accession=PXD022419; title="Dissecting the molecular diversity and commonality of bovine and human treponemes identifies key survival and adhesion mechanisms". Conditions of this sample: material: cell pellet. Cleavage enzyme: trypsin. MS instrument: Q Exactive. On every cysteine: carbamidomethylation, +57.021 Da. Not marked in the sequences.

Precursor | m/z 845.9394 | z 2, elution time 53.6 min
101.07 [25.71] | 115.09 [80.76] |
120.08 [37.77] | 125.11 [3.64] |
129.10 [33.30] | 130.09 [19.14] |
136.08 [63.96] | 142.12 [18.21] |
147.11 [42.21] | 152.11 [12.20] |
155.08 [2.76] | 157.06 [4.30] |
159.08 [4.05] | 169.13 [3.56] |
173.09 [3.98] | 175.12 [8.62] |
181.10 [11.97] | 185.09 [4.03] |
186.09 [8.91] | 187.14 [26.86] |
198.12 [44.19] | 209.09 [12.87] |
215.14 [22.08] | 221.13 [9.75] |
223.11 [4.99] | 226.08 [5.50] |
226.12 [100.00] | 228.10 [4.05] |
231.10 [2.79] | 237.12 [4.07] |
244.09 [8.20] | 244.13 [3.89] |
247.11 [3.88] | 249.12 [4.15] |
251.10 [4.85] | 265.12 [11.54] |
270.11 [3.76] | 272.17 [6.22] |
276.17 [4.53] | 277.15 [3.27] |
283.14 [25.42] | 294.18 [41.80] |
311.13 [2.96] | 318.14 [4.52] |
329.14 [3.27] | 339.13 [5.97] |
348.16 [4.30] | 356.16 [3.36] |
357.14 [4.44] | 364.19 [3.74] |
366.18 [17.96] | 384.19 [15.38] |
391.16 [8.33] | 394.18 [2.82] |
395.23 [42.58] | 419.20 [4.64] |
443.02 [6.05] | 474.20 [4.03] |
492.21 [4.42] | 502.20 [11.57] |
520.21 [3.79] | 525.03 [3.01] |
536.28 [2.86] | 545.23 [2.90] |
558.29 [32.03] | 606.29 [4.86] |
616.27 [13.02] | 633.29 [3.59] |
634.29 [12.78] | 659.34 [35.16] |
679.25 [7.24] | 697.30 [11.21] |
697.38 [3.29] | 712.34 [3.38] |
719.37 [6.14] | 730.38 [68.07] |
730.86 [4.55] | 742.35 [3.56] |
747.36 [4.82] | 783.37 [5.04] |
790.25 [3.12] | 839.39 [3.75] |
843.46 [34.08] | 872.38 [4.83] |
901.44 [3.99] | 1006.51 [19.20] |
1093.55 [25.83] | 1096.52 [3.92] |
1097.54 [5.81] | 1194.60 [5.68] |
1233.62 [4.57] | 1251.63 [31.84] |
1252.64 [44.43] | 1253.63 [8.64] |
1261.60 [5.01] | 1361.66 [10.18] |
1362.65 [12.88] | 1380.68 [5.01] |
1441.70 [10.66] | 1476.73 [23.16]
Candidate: LTPQGTSYIATYTFK
Probability: 99%
Alternatives: none found
PTMs: none
Matched intensity: 67%
Backbone bonds with an ion: 12 of 14
Residues whose order the peaks leave open: L1-T2, P3-Q4
Assigned peaks: 147.11 y1, 294.18 y2, 395.23 y3, 558.29 y4, 659.34 y5, 730.38 y6, 843.46 y7, 1006.51 y8, 1093.55 y9, 1194.60 y10, 1251.63 y11, 1476.73 y13, 215.14 b2, 129.10 y1-H2O, 130.09 y1-NH3, 276.17 y2-H2O, 277.15 y2-NH3, 1233.62 y11-H2O, 1361.66 y12-H2O, 1362.65 y12-NH3, 1380.68 b13-NH3, 187.14 a2, 155.08 int AT-H2O, 159.08 int GT, 173.09 int AT, 186.09 int QG, 198.12 int PQ-CO, 221.13 int TF-CO, 223.11 int SY-CO, 226.12 int PQ, 237.12 int TY-CO, 247.11 int TY-H2O, 249.12 int TF, 251.10 int SY, 265.12 int TY, 283.14 int PQG, 364.19 int SYI, 384.19 int TPQG, 634.29 int PQGTSY, 101.07 immonium Q, 120.08 immonium F, 136.08 immonium Y